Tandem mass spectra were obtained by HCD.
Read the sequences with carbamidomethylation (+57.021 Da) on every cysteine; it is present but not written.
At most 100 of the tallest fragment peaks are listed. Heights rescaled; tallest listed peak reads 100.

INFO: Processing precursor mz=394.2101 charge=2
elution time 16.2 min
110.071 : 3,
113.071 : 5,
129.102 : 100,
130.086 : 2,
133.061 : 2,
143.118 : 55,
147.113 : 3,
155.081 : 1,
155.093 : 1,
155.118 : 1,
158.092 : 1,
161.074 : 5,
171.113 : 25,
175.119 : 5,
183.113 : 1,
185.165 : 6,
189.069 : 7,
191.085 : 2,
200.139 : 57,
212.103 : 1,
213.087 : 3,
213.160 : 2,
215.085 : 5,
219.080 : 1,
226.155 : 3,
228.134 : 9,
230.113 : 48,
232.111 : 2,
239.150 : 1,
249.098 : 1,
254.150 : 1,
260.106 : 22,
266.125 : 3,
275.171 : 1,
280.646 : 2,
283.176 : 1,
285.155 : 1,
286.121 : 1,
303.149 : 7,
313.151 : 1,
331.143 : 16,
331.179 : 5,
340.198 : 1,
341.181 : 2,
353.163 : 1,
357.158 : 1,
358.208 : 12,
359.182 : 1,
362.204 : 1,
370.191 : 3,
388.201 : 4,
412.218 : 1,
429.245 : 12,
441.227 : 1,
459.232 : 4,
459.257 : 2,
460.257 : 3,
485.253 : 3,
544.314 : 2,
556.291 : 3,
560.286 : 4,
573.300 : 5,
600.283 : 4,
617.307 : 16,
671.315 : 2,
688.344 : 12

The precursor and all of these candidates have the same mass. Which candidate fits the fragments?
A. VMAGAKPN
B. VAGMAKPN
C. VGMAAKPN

B. Matched b and y fragment ions: 5 for A, 10 for B and 5 for C.

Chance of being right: 99%
Annotated peaks:
- a3, 200.139
- a2, 143.118
- y2, 230.113
- b2, 171.113
- int AGM, 260.106
- int AGMA, 331.143
- y6, 617.307
- y3, 358.208
- y7, 688.344
- y4, 429.245
- b3, 228.134
- int GM, 189.069
- int MAK, 331.179
- int GM-CO, 161.074
- y5, 560.286
- int GMAK, 388.201
- y6-NH3, 600.283
- y2-NH3, 213.087
- int KP, 226.155
- y7-NH3, 671.315
- y3-NH3, 341.181
- y1, 133.061
- y5^2, 280.646
- y2-H2O, 212.103
- y3-H2O, 340.198
- y4-NH3, 412.218